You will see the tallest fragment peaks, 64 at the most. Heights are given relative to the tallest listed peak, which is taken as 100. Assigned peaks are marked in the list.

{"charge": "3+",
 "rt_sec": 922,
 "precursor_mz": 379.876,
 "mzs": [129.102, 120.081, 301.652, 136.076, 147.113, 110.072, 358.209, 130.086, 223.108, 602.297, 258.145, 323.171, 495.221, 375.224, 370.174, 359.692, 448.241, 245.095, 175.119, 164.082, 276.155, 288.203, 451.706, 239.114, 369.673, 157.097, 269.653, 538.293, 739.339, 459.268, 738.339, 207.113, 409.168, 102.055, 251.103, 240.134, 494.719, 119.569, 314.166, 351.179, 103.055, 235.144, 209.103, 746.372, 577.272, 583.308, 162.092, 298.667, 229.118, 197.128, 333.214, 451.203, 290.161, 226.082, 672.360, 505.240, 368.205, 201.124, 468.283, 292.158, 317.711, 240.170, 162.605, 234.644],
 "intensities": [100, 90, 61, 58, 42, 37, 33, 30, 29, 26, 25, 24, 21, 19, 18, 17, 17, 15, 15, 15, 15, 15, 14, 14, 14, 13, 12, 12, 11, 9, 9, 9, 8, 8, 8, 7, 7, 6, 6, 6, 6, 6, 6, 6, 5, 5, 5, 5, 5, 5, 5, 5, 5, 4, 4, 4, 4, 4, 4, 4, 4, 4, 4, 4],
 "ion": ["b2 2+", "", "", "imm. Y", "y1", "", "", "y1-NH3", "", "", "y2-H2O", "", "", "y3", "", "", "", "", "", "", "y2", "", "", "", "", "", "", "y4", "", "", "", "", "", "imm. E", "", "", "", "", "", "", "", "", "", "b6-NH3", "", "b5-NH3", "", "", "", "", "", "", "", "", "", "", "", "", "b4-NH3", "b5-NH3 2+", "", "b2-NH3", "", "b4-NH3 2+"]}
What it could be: {"KKIN[Deamidated]DYVEK": "highly likely, 90%"}
Modified residues: deamidation on N4
Elemental formula: C51H84N12O17
Monoisotopic mass: 1136.6077 Da
Backbone bonds with an ion: 5 of 8
Measured neutral mass: 1136.606 Da
Residues the ladder does not order: I3-D5

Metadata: Species in the dataset: Homo sapiens and Mycobacterium tuberculosis H37Rv. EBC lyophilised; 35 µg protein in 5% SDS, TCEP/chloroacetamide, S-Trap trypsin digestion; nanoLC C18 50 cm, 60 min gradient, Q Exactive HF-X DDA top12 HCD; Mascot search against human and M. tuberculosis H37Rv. Experimental condition: material: exhaled breath condensate; extract: total protein, trypsin digest. The digest was prepared with trypsin. Acquisition was done on Q Exactive HF-X.